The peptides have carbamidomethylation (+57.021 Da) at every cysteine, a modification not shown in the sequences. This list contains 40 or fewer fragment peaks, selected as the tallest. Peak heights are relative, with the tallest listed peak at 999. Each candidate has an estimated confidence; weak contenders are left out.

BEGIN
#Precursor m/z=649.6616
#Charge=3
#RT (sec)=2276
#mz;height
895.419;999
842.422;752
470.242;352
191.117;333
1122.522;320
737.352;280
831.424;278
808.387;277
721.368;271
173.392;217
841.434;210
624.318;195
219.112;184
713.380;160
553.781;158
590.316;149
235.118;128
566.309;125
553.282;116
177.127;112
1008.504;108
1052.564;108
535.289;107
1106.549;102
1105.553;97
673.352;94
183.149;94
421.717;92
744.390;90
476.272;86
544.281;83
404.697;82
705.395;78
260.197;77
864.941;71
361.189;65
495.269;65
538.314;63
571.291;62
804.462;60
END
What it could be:
#1 AFPHIFQ[Deamidated]PLSAM[Oxidation]NSQ[Deamidated]IK (confidence 0.90)
#2 AFPHIFQ[Deamidated]PLSAM[Oxidation]N[Deamidated]SQIK (confidence 0.05)
The peaks do not settle the modification site.
Matched intensity: 82%; Bond coverage: 11 of 16; From protein: Uncharacterized protein (FEAC_18960, A0A0D8FVY4); Protein positions: 647-663; Species: Ferrimicrobium acidiphilum; Precursor neutral mass: 1945.963 Da; Order not fixed by the main ion series: A1-F2, P3-I5, S14-Q15, I16-K17
Fragment ions (top candidate): {"y8": 895.419, "b7": 842.422, "b8++": 470.242, "a2": 191.117, "y6": 737.352, "y8-CH4SO": 831.424, "y7": 808.387, "PHIFQ[Deamidated]P internal": 721.368, "PHIFQ[Deamidated] internal": 624.318, "b2": 219.112, "b6": 713.380, "y10++ 13C": 553.781, "y5": 590.316, "PH internal": 235.118, "b5": 566.309, "y10++": 553.282, "y9": 1008.504, "b9": 1052.564, "y10 13C": 1106.549, "y10": 1105.553, "y6-CH4SO": 673.352, "b7++": 421.717, "y7-CH4SO": 744.390, "y4": 476.272, "y10-H2O++": 544.281, "y7++": 404.697, "y2": 260.197, "y15++": 864.941, "FPHI internal": 495.269, "a5": 538.314}

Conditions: Organism(s): Ferrimicrobium acidiphilum DSM 19497. Conditions of this sample: run type: fraction series; strain: DSM 19497; material: cells; fraction: basic reverse phase fraction 03. Enzyme: trypsin. Recorded with HCD fragmentation (instrument: Orbitrap Fusion).